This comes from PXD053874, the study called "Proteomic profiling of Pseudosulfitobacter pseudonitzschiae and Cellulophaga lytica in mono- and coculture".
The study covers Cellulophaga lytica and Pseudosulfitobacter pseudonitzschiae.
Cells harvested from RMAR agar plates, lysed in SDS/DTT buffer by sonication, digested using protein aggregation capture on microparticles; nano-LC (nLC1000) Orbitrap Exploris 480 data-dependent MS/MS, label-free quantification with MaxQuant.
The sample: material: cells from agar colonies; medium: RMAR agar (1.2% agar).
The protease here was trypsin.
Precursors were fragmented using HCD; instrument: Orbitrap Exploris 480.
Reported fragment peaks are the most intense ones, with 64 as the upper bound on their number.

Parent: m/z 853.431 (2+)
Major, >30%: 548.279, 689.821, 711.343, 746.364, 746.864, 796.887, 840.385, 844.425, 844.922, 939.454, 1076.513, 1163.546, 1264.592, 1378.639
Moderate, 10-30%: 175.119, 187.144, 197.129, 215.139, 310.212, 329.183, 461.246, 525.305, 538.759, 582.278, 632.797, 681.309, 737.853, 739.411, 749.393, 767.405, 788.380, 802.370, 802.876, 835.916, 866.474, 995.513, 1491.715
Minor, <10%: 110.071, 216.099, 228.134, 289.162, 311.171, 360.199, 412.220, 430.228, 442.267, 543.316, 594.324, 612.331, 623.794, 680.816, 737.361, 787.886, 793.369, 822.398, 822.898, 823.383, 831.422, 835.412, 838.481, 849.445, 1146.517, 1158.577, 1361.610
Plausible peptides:
  ITINTSHVEYSTANR (confidence 0.99)
Molecular formula: C72H116N22O26; Calculated mass: 1704.8431 Da; Backbone bonds with an ion: 14 of 14
What each peak is:
mz,ion
840.39,y7
939.45,y8
844.92,parent-NH3^2
1076.51,y9
1163.55,y10
746.86,y13^2 iso1
746.36,y13^2
689.82,y12^2
711.34,y6
796.89,y14^2
1378.64,y12
844.43,parent-H2O^2
1264.59,y11
548.28,y5
215.14,b2
767.41,b7
538.76,y9^2
310.21,b3-H2O
187.14,a2
866.47,b8
995.51,b9
737.85,y13-NH3^2
175.12,y1
749.39,b7-H2O
788.38,y14-NH3^2
329.18,TIN internal
681.31,y12-NH3^2
739.41,a7
632.80,y11^2
582.28,y10^2
461.25,y4
197.13,b2-H2O
1491.72,y13
525.31,b5-H2O
442.27,b4
360.20,y3
787.89,y14-H2O^2
228.13,IN internal
1158.58,b10
680.82,y12-H2O^2
612.33,b6-H2O
737.36,y13-H2O^2
110.07,imm H
543.32,b5
838.48,a8
1146.52,y10-NH3
216.10,NT internal
849.45,b8-NH3
289.16,y2
1361.61,y12-NH3
311.17,TIN-H2O internal
430.23,TINT internal
623.79,y11-H2O^2